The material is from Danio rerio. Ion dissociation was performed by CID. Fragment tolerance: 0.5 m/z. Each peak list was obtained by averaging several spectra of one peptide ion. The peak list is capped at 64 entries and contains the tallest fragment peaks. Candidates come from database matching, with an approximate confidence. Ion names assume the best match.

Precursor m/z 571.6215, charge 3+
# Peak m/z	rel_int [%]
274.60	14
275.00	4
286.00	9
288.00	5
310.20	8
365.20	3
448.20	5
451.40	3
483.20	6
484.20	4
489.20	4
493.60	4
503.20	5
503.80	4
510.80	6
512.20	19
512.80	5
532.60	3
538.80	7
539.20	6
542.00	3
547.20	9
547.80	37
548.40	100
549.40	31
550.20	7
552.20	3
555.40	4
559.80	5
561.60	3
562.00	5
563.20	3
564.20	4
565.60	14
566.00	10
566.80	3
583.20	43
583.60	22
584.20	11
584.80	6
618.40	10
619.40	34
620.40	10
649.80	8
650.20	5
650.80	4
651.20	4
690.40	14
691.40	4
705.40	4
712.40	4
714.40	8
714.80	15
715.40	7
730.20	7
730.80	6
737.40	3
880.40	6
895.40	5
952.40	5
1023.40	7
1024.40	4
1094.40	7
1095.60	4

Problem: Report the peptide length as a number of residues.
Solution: Length: 14 residues.

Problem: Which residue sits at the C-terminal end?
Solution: K, that is, lysine.

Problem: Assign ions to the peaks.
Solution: 548.40 = y4 | 583.20 = b10++ | 547.80 = b9++ | 619.40 = y5 | 549.40 = y4 13C | 512.20 = b8++ | 565.60 = parent-H2O+++ | 274.60 = y4++ | 690.40 = y6 | 620.40 = y5 13C | 310.20 = y5++ | 1023.40 = b8 | 1094.40 = b9 | 483.20 = y8++ | 895.40 = b7 | 691.40 = y6 13C | 1024.40 = b8 13C | 489.20 = b4 | 1095.60 = b9 13C

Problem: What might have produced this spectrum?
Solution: FILDVC[+57.0215]FQAALC[+57.0215]QK, probability 0.99

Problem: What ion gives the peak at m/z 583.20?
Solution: m/z: 583.20 | Ion: b10++ | Description: the first 10 residues (FILDVCFQAA), charge 2+

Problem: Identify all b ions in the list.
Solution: b4, b7, b8, b9 and b10.

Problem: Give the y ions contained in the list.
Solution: y4, y5, y6 and y8.